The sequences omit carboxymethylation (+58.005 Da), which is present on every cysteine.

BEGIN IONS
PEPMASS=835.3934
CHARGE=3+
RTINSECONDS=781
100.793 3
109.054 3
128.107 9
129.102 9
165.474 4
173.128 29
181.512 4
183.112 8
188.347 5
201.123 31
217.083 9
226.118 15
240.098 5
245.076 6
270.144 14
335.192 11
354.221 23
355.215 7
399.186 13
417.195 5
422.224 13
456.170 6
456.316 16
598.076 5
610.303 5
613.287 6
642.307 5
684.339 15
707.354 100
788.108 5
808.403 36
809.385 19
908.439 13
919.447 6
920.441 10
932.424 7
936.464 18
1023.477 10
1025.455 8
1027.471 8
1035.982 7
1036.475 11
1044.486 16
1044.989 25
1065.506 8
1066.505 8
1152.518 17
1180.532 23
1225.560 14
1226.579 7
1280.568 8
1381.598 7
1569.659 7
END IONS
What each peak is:
- y3 +STK, 335.192
- y4 +S, 422.224
- y6 +ST, 610.303
- y7 +P, 707.354
- y8 +T, 808.403
- y9 +Q, 936.464
- y10 +E, 1065.506
- y11 +D, 1180.532
- y19(2+), 1044.486
- y21(2+) +SE, 1152.518
- b2 +VT, 201.123
- b4 +SE, 417.195
- b6 +PQ, 642.307
- b11, 1225.560
- b11(2+), 613.287
- y1-H2O, 129.102
- y19-NH3(2+), 1035.982
- b2-H2O, 183.112
- b3-H2O, 270.144
- b4-H2O, 399.186
- a2, 173.128
- int SE, 217.083
- int PQ, 226.118
- int ED, 245.076
- int PNED, 456.170
- y19-NH3(2+) isotope, 1036.475
- y19(2+) isotope, 1044.989
- y10 isotope, 1066.505
Top hit: VTSEPQKPNEDVDEQTPSTSSTK - very strong
Modified residues: none | Chemical formula: C102H166N28O45 | Monoisotopic mass: 2503.1562 Da | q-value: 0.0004 | Species: Homo sapiens | Precursor neutral mass: 2503.158 Da

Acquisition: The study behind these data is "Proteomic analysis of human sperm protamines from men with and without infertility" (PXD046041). The biological material was derived from Homo sapiens. Recorded for this sample: material: sperm; extract: acid-extracted protamines, gel bands of protamine 1 and 2. Proteins were subjected to digestion with trypsin. The peptides were measured on Orbitrap Fusion Lumos.